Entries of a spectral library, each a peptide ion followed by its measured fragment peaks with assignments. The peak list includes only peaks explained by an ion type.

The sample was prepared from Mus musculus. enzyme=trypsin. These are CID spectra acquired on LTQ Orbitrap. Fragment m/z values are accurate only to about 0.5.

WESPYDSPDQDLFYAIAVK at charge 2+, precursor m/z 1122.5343
760.5 15 b6-H2O
778.5 14 b6
921.8 100 y16++
964.9 64 y17++
1039.9 74 y9
1041.0 19 y9 iso1
1167.8 11 y10
1379.7 52 y12
1380.9 37 y12 iso1
1466.8 43 y13
1467.8 43 y13 iso1
1581.8 14 y14
1582.9 11 y14 iso1
1929.1 14 y17
Confidence in the match: very likely

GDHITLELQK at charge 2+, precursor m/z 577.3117
292.2 10 b3-H2O
310.3 12 b3
395.4 7 a4
423.4 11 b4
491.5 34 y8++
517.3 9 y4
568.5 100 parent-H2O++
731.5 37 y6
732.6 14 y6 iso1
766.6 6 b7
844.6 16 y7
845.5 6 y7 iso1
879.6 15 b8
1007.7 9 b9
Confidence in the match: near certain